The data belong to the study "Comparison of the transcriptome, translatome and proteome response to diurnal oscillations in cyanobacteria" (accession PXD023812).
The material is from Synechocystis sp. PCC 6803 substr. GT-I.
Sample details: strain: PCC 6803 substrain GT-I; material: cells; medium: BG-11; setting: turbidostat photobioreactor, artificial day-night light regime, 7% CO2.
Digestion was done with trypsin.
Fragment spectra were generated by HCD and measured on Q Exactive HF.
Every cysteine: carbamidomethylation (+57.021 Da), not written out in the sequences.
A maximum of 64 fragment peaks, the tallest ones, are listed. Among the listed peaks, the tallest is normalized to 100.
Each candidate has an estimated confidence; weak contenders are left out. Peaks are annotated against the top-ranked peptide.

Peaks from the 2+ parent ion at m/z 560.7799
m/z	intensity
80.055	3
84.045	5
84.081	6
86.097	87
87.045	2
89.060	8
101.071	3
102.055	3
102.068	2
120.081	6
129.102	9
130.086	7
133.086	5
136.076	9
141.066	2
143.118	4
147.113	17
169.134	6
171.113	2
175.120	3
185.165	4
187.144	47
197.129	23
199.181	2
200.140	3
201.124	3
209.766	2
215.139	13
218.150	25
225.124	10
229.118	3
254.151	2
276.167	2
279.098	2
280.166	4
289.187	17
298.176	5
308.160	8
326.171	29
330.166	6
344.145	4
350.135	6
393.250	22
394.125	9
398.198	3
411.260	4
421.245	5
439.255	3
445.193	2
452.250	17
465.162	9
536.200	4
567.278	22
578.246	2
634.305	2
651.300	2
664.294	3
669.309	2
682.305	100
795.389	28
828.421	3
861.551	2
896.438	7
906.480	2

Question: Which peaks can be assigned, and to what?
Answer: 682.305: y6, 86.097: imm L/I, 187.144: int(LT-CO), 326.171: b3, 795.389: y7, 218.150: y2, 197.129: a2, 567.278: y5, 147.113: y1, 452.250: y4, 289.187: y3, 215.139: int(LT), 225.124: b2, 465.162: int(DDYA), 394.125: int(DDY), 136.076: imm Y, 129.102: y1-H2O, 308.160: b3-H2O, 896.438: y8, 130.086: y1-NH3, 84.081: imm K-NH3, 330.166: int(TLD), 350.135: int(DYA), 84.045: a1, 298.176: a3, 421.245: b4-H2O, 344.145: int(LDD), 411.260: a4, 398.198: y7++, 229.118: int(LD), 201.124: y2-NH3, 101.071: imm Q, 200.140: y2-H2O, 664.294: y6-H2O, 439.255: b4, 651.300: b6-H2O, 279.098: int(DY), 445.193: int(TLDD), 669.309: b6

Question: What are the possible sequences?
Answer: {"(pyro)-QLTLDDYAAK": 0.99}

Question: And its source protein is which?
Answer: Fructose-bisphosphate aldolase class 2 (fbaA, Q55664), residues 334 to 343.

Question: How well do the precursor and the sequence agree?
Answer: Theory gives m/z 560.7797; the error is then +0.4 ppm.